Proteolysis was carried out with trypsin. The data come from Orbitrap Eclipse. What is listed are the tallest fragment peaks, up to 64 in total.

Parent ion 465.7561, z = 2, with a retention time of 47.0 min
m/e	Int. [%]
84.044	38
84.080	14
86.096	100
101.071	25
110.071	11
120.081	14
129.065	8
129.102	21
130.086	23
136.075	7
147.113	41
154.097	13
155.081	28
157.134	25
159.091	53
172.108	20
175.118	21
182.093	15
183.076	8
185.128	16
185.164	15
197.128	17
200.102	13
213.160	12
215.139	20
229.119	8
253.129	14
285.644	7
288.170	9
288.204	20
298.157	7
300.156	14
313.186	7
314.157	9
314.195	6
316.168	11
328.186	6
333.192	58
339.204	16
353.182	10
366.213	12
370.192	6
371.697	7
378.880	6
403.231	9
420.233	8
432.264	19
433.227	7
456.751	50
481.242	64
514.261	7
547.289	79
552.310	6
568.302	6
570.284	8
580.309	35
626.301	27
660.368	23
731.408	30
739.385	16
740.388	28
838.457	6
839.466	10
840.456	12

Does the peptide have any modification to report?
Nope.

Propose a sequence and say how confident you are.
1. QAAIDVWK 0.99

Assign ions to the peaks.
mz,ion
84.044,immonium Q-NH3
84.080,immonium K-NH3
86.096,immonium L/I
101.071,a1
129.102,y1-H2O
130.086,y1-NH3
147.113,y1
157.134,internal AI-CO
159.091,immonium W
172.108,a2
182.093,b2-H2O
183.076,b2-NH3
185.128,internal AI
200.102,b2
229.119,internal ID
253.129,b3-H2O
300.156,internal AID
316.168,y2-NH3
328.186,internal IDV
333.192,y2
366.213,y6(2+)
432.264,y3
456.751,precursor-H2O(2+)
481.242,b5-H2O
547.289,y4
580.309,b6-H2O
660.368,y5
731.408,y6

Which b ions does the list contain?
b2.